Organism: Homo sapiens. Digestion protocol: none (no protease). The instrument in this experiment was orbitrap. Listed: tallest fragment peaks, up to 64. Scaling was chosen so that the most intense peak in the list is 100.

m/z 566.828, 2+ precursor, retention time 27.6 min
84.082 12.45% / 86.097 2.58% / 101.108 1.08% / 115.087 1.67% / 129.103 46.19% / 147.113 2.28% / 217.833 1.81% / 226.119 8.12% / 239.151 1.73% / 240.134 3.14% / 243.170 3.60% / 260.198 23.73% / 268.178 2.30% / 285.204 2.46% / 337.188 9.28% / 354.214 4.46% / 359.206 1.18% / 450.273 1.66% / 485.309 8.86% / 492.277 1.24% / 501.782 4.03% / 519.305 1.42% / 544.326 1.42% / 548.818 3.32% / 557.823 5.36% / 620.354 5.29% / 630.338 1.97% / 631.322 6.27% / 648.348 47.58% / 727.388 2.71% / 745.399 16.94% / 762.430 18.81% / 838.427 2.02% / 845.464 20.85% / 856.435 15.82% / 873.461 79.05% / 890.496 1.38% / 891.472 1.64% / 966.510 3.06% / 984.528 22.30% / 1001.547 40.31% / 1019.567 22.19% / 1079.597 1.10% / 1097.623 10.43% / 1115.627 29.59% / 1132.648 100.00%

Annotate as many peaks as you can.
260.198 [y2 +KL]; 485.309 [y4 +PQ]; 285.204 [b2 +KR]; 519.305 [b4 +FS]; 648.348 [b5 +E]; 745.399 [b6 +P]; 873.461 [b7 +Q]; 1001.547 [b8 +K]; 243.170 [y2-NH3]; 268.178 [b2-NH3]; 630.338 [b5-H2O]; 631.322 [b5-NH3]; 727.388 [b6-H2O]; 856.435 [b7-NH3]; 984.528 [b8-NH3]; 492.277 [b8-H2O^2]; 101.108 [a1]; 620.354 [a5]; 845.464 [a7]; 557.823 [precursor-H2O^2]; 1132.648 [precursor]; 226.119 [int PQ]; 354.214 [int PQK]; 84.082 [K-NH3 immonium]; 86.097 [L/I immonium]

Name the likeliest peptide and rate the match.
{"KRFSEPQKL": "99%"}

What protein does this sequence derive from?
SAM and SH3 domain-containing protein 1 (SASH1, O94885), residues 898 to 906.

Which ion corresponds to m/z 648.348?
m/z 648.348 is b5: the first 5 residues (KRFSE), charge 1+.

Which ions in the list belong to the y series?
y2 and y4.

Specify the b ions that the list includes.
b2, b4, b5, b6, b7 and b8.